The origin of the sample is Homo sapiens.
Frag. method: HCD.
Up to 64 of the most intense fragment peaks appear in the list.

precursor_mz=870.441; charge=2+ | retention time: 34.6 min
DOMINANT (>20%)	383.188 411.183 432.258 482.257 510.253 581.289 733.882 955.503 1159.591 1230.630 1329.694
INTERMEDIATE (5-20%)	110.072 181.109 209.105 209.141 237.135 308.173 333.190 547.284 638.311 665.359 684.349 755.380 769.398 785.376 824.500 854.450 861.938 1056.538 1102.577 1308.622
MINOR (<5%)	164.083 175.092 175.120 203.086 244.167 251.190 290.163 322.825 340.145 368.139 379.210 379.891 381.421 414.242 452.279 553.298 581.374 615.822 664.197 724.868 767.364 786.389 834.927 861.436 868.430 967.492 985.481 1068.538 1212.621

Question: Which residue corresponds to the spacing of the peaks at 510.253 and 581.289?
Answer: Taking the difference yields 71.036, in agreement with alanine (A), residue mass 71.037.

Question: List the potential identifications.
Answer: AMAHVAGFTVAHDVSAR
Posterior probability: 0.99

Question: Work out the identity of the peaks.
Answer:
* 110.07 = immonium H
* 175.09 = a2
* 175.12 = y1
* 181.11 = AH-CO internal
* 203.09 = b2
* 209.11 = AH internal
* 209.14 = HV-CO internal
* 237.14 = HV internal
* 308.17 = AHV internal
* 333.19 = y3
* 340.15 = MAH internal
* 379.21 = AHVA internal
* 383.19 = a4
* 411.18 = b4
* 414.24 = y4-H2O
* 432.26 = y4
* 482.26 = a5
* 510.25 = b5
* 547.28 = y5
* 553.30 = a6
* 581.29 = b6
* 615.82 = y12++
* 638.31 = b7
* 665.36 = y13++
* 684.35 = y6
* 724.87 = y14-H2O++
* 733.88 = y14++
* 755.38 = y7
* 767.36 = b8-H2O
* 769.40 = y15++
* 785.38 = b8
* 834.93 = y16++
* 854.45 = y8
* 861.44 = precursor-H2O++
* 861.94 = precursor-NH3++
* 868.43 = b9-H2O
* 955.50 = y9
* 967.49 = b10-H2O
* 1056.54 = b11
* 1102.58 = y10
* 1159.59 = y11
* 1212.62 = y12-H2O
* 1230.63 = y12
* 1308.62 = b13
* 1329.69 = y13

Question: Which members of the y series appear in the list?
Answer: y1, y3, y4, y5, y6, y7, y8, y9, y10, y11, y12, y13, y14, y15 and y16.

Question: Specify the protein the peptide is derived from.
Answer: Oxaloacetate tautomerase FAHD2B, mitochondrial (FAHD2B, Q6P2I3), residues 178 to 194 (other genes whose proteins hold it: 1).

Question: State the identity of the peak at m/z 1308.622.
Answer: m/z 1308.622 represents b13, namely the first 13 residues (AMAHVAGFTVAHD), charge 1+.